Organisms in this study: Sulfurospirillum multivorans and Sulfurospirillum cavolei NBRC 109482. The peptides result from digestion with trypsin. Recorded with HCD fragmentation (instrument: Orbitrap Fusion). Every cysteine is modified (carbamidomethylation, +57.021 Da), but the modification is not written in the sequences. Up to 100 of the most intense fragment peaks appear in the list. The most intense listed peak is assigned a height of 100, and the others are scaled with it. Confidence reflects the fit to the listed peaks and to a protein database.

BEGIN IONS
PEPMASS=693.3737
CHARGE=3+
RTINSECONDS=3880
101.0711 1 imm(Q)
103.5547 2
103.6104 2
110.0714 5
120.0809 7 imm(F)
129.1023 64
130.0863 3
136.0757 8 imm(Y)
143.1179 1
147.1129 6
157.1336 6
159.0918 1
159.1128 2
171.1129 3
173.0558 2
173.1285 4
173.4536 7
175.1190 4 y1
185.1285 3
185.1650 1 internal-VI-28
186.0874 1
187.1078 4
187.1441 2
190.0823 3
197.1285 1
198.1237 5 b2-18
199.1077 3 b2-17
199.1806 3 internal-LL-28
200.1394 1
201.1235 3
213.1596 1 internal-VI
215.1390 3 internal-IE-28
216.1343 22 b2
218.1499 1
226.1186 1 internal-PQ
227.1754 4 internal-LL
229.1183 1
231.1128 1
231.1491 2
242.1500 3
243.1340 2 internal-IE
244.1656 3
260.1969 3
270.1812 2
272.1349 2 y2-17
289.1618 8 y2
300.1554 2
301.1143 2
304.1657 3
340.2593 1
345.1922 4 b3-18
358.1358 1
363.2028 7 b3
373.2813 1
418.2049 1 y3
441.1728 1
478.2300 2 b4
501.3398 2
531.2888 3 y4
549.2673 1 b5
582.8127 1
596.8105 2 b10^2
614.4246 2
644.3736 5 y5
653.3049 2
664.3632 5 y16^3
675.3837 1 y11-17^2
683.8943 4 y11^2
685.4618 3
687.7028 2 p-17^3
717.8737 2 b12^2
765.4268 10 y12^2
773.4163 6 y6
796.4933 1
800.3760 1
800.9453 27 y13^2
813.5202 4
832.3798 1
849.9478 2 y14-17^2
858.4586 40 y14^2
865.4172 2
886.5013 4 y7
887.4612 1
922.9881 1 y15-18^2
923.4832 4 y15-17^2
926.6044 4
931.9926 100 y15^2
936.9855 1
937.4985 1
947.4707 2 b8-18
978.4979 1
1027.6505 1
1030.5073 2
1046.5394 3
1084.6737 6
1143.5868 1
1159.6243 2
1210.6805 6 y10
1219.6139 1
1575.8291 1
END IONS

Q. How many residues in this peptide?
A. The peptide is 17 residues long.

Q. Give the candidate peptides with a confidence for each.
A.
1. SKFDAYRPQVIELLENR, 99%
Probable second peptide in the scan: DGQGTLQALQILK (2+, m/z 692.89): 147.1129 y1, 173.0558 b2, 260.1969 y2, 301.1143 b3, 358.1358 b4, 373.2813 y3, 501.3398 y4, 614.4246 y5, 685.4618 y6, 813.5202 y7, 926.6044 y8, 1027.6505 y9, 1084.6737 y10